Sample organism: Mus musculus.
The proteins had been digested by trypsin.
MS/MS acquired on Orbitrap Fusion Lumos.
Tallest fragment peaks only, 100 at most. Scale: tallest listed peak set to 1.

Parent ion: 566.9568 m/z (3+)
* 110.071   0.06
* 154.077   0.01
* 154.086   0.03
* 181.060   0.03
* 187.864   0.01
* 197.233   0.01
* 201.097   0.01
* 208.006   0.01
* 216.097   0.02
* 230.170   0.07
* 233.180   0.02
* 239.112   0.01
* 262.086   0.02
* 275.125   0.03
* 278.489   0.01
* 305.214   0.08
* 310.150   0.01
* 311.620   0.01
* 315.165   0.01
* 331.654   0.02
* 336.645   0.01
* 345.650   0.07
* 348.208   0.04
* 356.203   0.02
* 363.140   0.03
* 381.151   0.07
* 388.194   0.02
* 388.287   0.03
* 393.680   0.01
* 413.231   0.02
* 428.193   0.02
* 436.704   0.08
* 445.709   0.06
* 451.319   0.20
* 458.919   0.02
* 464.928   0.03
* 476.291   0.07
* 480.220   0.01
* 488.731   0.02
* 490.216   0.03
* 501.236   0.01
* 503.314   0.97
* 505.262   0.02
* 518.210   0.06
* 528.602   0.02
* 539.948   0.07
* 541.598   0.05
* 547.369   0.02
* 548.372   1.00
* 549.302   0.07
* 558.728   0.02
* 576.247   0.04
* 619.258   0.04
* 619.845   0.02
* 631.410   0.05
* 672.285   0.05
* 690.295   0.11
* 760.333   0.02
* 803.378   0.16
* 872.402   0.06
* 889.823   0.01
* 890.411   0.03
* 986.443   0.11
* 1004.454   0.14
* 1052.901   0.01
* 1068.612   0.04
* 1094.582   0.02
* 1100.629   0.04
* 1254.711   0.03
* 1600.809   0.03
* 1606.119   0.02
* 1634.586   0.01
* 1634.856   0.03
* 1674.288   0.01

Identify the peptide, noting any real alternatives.
NEHHTALSNM[+15.9949]PK[+304.2071]
Posterior probability: 0.99
Competing matches: none found

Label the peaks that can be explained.
y(1) 451.32
y(2) 548.37
y(3)(2+) 348.21
b(3) 381.15
b(4) 518.21
b(5) 619.26
b(6) 690.30
b(6)(2+) 345.65
b(7) 803.38
b(8) 890.41
b(8)(2+) 445.71
b(9) 1004.45
b(10)(2+) 576.25
y(3)-CH4SO 631.41
y(9)-CH4SO 1254.71
b(3)-H2O 363.14
b(6)-H2O 672.29
b(6)-H2O(2+) 336.65
b(7)-NH3(2+) 393.68
b(8)-H2O 872.40
b(8)-H2O(2+) 436.70
b(9)-H2O 986.44
a(2) 216.10
a(4) 490.22
HT internal 239.11
NM[+15.9949] internal 262.09
HH internal 275.13
HTA internal 310.15
LSN internal 315.17
immonium H 110.07
whole tag 305.21

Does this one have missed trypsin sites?
None were missed.

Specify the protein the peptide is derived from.
Leucyl-cystinyl aminopeptidase (Lnpep, Q8C129), residues 322 to 333.

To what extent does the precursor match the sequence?
Using the theoretical m/z of 566.9566, one obtains an error of +0.3 ppm.

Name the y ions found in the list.
y1, y2 and y3.